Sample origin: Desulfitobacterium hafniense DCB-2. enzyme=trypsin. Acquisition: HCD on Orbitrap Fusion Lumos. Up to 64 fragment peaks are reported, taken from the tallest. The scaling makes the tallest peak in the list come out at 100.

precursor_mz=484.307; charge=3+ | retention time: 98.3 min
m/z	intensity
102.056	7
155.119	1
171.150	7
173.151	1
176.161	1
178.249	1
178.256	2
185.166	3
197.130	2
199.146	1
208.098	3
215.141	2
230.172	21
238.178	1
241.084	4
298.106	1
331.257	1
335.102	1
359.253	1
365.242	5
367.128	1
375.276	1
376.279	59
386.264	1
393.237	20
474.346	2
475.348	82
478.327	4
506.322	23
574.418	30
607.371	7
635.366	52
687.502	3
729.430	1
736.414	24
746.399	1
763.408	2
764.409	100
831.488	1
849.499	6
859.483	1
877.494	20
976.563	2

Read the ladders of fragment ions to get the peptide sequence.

The precursor's neutral mass is 1449.899 Da, given m/z 484.307 and charge 3+.

y ions, from the C-terminus, starting at water plus a proton (19.018):
y1 376.279: +357.261 = K(+229.16)
y2 475.348: +99.069 = V
y3 574.418: +99.070 = V
y4 687.502: +113.084 = L/I
How far from the last y ion to MH+? 763.40 = an open gap

b ions in order from the N-terminus, measured from a proton (1.007):
b1 393.237: +392.230 = Y with the terminal +229.16
b2 506.322: +113.085 = L/I
b3 635.366: +129.044 = E
b4 764.409: +129.043 = E
b5 877.494: +113.085 = L/I
b6 976.563: +99.069 = V
From the final b ion to the whole peptide (MH+ minus water): 456.33 = a gap, perhaps K(+229.16) + V

The matched peptide reads [TMT6plex]-YLEEIVVK[TMT6plex] and has a calculated mass of 1449.885 Da. The masses do not tell L from I, so that choice is not read from the ladders.

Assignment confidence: almost certain, 99%
Interpreted peaks:
- 376.279: y1
- 475.348: y2
- 238.178: y2++
- 574.418: y3
- 687.502: y4
- 393.237: b1
- 506.322: b2
- 635.366: b3
- 764.409: b4
- 877.494: b5
- 976.563: b6
- 359.253: y1-NH3
- 746.399: b4-H2O
- 859.483: b5-H2O
- 365.242: a1
- 478.327: a2
- 607.371: a3
- 736.414: a4
- 849.499: a5
- 171.150: int. VV-CO
- 199.146: int. VV
- 102.056: imm. E
- 230.172: whole tag